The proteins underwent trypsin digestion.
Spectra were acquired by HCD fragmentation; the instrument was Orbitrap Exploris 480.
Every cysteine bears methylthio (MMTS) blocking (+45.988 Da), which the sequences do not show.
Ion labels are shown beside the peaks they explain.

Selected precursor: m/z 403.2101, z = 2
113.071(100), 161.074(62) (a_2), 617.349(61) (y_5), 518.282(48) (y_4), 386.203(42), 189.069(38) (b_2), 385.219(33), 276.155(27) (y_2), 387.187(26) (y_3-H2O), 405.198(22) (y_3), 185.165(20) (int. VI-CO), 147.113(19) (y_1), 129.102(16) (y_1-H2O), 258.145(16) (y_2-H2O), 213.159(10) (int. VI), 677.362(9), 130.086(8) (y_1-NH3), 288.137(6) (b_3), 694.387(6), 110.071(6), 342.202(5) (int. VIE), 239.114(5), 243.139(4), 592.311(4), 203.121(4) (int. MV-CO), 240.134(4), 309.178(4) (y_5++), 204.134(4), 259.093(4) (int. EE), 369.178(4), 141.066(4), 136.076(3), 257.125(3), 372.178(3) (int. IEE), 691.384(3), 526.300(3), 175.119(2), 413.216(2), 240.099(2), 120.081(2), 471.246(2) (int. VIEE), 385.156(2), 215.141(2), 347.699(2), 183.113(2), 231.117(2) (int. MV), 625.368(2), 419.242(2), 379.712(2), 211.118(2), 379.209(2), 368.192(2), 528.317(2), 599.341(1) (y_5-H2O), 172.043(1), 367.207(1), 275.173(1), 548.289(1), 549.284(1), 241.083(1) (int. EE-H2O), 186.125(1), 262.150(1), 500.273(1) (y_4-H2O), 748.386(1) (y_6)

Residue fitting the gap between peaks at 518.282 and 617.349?
For a gap of 99.067, the match is valine (V), with residue mass 99.068.

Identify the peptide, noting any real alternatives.
GMVIEEK
Assignment confidence: 99%
Not ruled out: -